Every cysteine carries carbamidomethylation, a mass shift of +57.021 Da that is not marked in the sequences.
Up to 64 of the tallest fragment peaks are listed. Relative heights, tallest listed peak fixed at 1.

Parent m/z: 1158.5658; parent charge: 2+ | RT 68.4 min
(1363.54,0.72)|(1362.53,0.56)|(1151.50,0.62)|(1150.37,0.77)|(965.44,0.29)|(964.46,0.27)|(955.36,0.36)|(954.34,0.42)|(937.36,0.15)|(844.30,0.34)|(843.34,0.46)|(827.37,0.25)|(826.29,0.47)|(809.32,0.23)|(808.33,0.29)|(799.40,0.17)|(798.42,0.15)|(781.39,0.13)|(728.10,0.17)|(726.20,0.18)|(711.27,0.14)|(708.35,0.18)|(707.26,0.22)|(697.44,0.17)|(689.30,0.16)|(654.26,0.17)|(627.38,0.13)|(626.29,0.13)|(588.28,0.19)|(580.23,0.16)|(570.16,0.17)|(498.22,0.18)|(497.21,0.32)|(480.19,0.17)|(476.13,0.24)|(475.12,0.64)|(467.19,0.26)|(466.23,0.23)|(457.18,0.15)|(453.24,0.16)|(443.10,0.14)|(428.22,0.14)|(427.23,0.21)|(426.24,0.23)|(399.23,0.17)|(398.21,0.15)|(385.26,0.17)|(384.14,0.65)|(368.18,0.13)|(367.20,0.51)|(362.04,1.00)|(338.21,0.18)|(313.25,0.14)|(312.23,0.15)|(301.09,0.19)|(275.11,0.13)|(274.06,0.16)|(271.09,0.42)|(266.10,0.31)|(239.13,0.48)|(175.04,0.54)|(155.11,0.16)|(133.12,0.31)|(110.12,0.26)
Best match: SNCLITHQPDWGSIQIQYR
P(correct): 99%
Formula: C101H154N30O31S
Theoretical neutral mass: 2315.1117 Da
Share of listed intensity explained: 43%
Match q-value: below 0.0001
Measured neutral mass: 2315.117 Da
Stretches of unproven order: S1-C3, T6-H7, P9-D10, G12-I14, Q15-I16
Labelled peaks: imm H (110.12), y1 (175.04), y2 (338.21), b3 (362.04), b4-H2O (457.18), y3 (466.23), b4 (475.12), b4 iso1 (476.13), b5-H2O (570.16), b5 (588.28), b6 or y5-H2O (689.30), y5 (707.26), b7-H2O (808.33), b7 (826.29), b7 iso1 (827.37), b8-NH3 (937.36), b8 (954.34), y8 (964.46), y9 (1150.37), y9 iso1 (1151.50), y11 (1362.53)

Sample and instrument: Sample: Salmonella phage SPN3US. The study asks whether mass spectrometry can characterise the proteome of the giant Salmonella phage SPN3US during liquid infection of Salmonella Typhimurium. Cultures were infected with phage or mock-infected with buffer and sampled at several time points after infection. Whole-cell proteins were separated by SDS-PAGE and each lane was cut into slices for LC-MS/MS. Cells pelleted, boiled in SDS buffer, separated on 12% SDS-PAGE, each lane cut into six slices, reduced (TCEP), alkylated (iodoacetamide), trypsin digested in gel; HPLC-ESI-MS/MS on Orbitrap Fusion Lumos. Experimental condition: material: cells; medium: M9CA medium with glucose. Proteolysis: trypsin. MS used: Orbitrap Fusion Lumos. The fragment scans are low resolution (about ±0.5 m/z).